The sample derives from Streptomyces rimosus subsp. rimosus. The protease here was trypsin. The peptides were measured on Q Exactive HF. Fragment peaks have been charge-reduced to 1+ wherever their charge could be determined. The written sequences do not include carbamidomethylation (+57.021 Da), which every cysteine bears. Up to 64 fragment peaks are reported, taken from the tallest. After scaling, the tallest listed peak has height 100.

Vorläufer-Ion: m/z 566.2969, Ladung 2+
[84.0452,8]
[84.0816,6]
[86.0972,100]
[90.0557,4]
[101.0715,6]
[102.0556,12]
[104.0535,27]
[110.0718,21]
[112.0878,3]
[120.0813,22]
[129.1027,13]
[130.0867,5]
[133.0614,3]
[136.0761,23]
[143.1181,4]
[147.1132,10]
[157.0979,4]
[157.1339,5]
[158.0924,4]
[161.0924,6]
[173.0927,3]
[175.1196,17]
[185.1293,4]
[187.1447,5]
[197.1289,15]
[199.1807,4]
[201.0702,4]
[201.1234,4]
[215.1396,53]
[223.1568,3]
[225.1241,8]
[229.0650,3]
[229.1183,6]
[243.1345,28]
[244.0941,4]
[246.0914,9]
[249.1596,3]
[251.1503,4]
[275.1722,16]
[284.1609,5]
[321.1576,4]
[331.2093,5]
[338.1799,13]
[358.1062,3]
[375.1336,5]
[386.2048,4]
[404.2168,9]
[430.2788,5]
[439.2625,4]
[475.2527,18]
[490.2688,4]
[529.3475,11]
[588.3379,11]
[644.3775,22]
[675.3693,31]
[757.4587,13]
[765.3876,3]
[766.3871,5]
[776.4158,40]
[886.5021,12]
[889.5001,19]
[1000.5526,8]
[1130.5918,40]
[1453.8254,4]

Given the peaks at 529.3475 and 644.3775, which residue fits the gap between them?
Observed 115.0300, residue mass 115.0269, matched to aspartate (D).

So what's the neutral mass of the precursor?
The neutral mass is 1130.579 Da, from (m/z − 1.00728) × 2.

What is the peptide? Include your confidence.
MNELDVVGVR
Posterior probability: 0.99

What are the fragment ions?
175.12 [y1], 331.21 [y3], 430.28 [y4], 529.35 [y5], 644.38 [y6], 757.46 [y7], 886.50 [y8], 1000.55 [y9], 246.09 [b2], 375.13 [b3], 158.09 [y1-NH3], 229.07 [b2-NH3], 358.11 [b3-NH3], 84.05 [immonium E-H2O], 86.10 [immonium L/I], 102.06 [immonium E], 104.05 [immonium M], 112.09 [immonium R-NH3]

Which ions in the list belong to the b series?
b2 and b3.

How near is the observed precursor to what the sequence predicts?
The calculated m/z equals 566.2950; accordingly, the error equals +3.4 ppm.

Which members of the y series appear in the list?
y1, y3, y4, y5, y6, y7, y8 and y9.